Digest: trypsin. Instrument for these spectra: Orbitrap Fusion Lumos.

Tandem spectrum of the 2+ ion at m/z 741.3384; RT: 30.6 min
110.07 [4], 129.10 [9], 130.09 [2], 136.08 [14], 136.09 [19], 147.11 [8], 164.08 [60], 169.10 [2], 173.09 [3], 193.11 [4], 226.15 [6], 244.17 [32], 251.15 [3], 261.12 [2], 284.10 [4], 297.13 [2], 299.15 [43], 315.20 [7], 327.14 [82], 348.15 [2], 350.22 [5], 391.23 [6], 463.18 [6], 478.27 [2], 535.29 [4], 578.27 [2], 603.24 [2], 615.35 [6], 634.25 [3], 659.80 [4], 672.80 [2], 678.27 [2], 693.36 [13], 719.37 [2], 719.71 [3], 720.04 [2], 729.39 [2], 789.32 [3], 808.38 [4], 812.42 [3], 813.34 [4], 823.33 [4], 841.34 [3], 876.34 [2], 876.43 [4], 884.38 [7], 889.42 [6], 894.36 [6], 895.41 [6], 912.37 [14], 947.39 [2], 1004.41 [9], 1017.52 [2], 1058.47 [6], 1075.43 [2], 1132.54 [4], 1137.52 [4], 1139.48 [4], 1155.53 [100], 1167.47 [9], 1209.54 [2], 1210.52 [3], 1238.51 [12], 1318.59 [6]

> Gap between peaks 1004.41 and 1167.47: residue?
gap=163.06; residue=tyrosine (Y); residue mass=163.06

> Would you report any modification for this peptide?
Yes (an acetaldehyde adduct on the N-terminus).

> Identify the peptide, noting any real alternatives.
[Delta:H(2)C(2)]-HYPYSDGTGYAPK - probable

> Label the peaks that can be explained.
110.07 imm(H), 129.10 y1-H2O, 130.09 y1-NH3, 136.08 imm(Y), 136.09 a1, 147.11 y1, 164.08 b1, 169.10 int AP, 226.15 y2-H2O, 244.17 y2, 261.12 int YP, 299.15 a2, 315.20 y3, 327.14 b2, 348.15 int PYS, 463.18 int PYSD, 478.27 y4, 535.29 y5, 578.27 y11^2+, 659.80 y12^2+, 693.36 y7, 789.32 b6, 808.38 y8, 895.41 y9, 947.39 b8, 1004.41 b9, 1058.47 y10, 1137.52 y11-H2O, 1139.48 a10, 1155.53 y11, 1167.47 b10, 1210.52 a11, 1238.51 b11, 1318.59 y12

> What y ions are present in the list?
y1, y2, y3, y4, y5, y7, y8, y9, y10, y11 and y12.

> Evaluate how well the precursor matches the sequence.
Computed m/z 741.3384, giving 0.0 ppm error.

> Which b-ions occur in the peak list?
b1, b2, b6, b8, b9, b10 and b11.

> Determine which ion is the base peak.
Peak at m/z 1155.53, assigned y11: the last 11 residues (PYSDGTGYAPK), charge 1+.